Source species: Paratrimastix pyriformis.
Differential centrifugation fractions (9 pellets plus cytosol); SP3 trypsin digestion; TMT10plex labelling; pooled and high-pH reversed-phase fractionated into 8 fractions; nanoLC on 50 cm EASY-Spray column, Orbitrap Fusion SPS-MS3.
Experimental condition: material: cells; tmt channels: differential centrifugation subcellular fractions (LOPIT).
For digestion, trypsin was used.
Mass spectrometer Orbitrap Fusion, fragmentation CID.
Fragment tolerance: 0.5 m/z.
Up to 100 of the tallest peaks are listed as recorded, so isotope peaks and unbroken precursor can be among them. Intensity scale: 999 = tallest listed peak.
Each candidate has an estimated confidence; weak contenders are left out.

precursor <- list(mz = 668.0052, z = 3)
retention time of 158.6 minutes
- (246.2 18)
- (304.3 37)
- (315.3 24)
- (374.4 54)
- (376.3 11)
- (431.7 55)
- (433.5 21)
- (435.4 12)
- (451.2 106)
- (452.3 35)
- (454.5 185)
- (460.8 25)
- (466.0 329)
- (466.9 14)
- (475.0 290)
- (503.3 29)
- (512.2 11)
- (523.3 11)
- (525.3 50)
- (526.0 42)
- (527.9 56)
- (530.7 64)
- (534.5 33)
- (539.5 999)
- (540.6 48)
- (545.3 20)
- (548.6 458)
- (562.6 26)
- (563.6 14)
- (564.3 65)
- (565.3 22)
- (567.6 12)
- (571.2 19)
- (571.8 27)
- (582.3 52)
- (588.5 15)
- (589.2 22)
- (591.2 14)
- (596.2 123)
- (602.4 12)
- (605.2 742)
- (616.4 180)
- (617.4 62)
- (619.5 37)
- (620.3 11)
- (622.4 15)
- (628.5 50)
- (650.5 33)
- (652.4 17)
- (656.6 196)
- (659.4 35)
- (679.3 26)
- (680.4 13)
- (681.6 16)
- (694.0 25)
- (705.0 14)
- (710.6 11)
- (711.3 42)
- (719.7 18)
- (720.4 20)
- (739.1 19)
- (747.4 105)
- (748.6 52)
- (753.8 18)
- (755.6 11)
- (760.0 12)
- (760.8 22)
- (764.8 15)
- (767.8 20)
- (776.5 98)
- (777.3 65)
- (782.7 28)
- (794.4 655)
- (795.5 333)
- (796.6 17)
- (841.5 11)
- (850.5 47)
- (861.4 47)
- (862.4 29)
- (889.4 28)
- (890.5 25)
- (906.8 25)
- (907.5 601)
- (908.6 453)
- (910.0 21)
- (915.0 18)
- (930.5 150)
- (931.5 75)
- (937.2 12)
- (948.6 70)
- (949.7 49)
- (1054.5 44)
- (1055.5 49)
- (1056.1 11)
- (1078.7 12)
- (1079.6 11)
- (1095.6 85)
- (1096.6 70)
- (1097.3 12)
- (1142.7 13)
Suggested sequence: (tmt)-AMAIMNSFIN(deam)DIFER
Assignment confidence: probable
Modifications: a TMT 6/10/11-plex tag on the N-terminus and deamidation on N10; Precursor error: +1.8 ppm; Cleavages seen: 11 of 14; Protein's organism: Paratrimastix pyriformis
Explained peaks: 304.3 y_2, 451.2 y_3, 452.3 y_3 isotope, 454.5 y_7 2+, 466.0 b_7-H2O 2+, 475.0 b_7 2+, 503.3 b_3, 527.9 y_8 2+, 539.5 b_8-H2O 2+, 548.6 b_8 2+, 564.3 y_4, 565.3 y_4 isotope, 596.2 b_9-H2O 2+, 605.2 b_9 2+, 616.4 b_4, 617.4 b_4 isotope, 628.5 y_10 2+, 679.3 y_5, 680.4 y_5 isotope, 694.0 y_11 2+, 747.4 b_5, 748.6 b_5 isotope, 776.5 b_12 2+, 794.4 y_6, 795.5 y_6 isotope, 861.4 b_6, 862.4 b_6 isotope, 907.5 y_7, 930.5 b_7-H2O, 948.6 b_7, 949.7 b_7 isotope, 1054.5 y_8, 1095.6 b_8, 1096.6 b_8 isotope